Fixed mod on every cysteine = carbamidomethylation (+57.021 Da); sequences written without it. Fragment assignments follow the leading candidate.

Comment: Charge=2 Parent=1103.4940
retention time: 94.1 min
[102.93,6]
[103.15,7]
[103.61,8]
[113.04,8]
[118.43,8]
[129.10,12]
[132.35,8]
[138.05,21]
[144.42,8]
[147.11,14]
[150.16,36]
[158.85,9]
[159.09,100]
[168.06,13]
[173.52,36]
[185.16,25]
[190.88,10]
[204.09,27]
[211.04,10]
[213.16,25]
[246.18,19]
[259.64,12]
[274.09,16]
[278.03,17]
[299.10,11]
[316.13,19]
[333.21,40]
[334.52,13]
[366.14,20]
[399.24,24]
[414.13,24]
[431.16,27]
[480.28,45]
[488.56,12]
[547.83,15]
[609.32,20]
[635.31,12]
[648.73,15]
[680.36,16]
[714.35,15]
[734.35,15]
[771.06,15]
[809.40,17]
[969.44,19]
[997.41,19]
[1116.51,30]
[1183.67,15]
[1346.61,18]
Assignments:
mz,ion
147.11,y1+
246.18,y2+
333.21,y3+
480.28,y4+
609.32,y5+
680.36,y6+
809.40,y7+
969.44,y8+
1116.51,y9+
997.41,y16++
213.16,b2+
399.24,b3+
714.35,b6+
129.10,y1-H2O+
185.16,a2+
316.13,int WE
431.16,int WED
159.09,imm. W
Sequences that fit:
  LVWEDAM[Oxidation]TQFCEAEFSVK (0.99)
Mods: oxidation on M7
Molecular formula: C98H144N22O32S2
Precursor error: -1.1 ppm
Explained intensity: 52%
From protein: Extracellular matrix protein 1 (ECM1, F6QYS3)
Protein positions: 257-274
Taxon: Equus caballus
Neutral mass: 2204.973 Da
Order taken from the database: L1-V2, E4-A6, M7-Q9

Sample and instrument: This sample is of Equus caballus origin. 50 µg of each product digested by modified FASP (3K MWCO filter, DTT reduction, iodoacetamide alkylation) with trypsin or GluC for 16 h, C18 ZipTip desalting; LC-MS/MS on Q Exactive. Experimental condition: material: pregnant mare serum gonadotropin product; product: company C. Protein digestion was performed with trypsin. What were the spectra measured on? Q Exactive.